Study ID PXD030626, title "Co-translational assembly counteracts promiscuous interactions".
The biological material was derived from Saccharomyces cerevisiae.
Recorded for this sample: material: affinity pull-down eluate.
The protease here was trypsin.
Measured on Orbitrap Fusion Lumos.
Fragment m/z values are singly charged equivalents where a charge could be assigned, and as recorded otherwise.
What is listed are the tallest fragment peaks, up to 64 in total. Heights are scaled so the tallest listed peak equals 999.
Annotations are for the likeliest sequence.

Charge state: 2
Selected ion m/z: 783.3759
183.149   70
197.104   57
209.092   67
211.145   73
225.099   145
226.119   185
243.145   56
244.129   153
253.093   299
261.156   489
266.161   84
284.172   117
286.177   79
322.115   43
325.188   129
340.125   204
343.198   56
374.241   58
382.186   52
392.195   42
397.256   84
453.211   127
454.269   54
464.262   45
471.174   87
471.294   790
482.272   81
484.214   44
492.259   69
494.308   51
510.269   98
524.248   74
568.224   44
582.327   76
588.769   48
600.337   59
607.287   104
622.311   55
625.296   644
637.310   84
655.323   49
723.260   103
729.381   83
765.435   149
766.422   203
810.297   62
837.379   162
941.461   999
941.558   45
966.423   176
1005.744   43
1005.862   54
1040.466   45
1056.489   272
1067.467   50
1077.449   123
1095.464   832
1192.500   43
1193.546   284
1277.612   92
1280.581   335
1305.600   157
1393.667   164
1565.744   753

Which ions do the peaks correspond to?
| m/z | ion |
|---|---|
| 261.156 | y2 +NK |
| 374.241 | y3 +I |
| 471.294 | y4 +P |
| 600.337 | y5 +E |
| 729.381 | y6 +E |
| 941.461 | y8 +PD |
| 1056.489 | y9 +D |
| 1193.546 | y10 +H |
| 1280.581 | y11 +S |
| 1393.667 | y12 +L |
| 286.177 | b3 +TAL |
| 510.269 | b5 +SH |
| 625.296 | b6 +D |
| 837.379 | b8 +PD |
| 966.423 | b9 +E |
| 1095.464 | b10 +E |
| 1305.600 | b12 +PI |
| 243.145 | y2-H2O |
| 244.129 | y2-NH3 |
| 454.269 | y4-NH3 |
| 582.327 | y5-H2O |
| 588.769 | y10-NH3^2 |
| 492.259 | b5-H2O |
| 607.287 | b6-H2O |
| 1077.449 | b10-H2O |
| 482.272 | a5 |
| 1067.467 | a10 |
| 1277.612 | a12 |
| 1565.744 | parent |
| 183.149 | internal-PI-CO |
| 197.104 | internal-SH-CO |
| 211.145 | internal-PI |
| 225.099 | internal-SH |
| 253.093 | internal-HD |
| 322.115 | internal-SHD-H2O |
| 325.188 | internal-PIN |
| 340.125 | internal-SHD |
| 453.211 | internal-LSHD |
| 471.174 | internal-PDEE |
| 568.224 | internal-PDEEP |

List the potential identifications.
TALSHDPDEEPINK
Chance of being right: 99%

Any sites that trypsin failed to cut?
No missed sites.

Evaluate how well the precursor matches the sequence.
Compared with the calculated m/z (783.3757), the error amounts to +0.2 ppm.

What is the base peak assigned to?
Identity of m/z 941.461: y8 - the last 8 residues (PDEEPINK), charge 1+.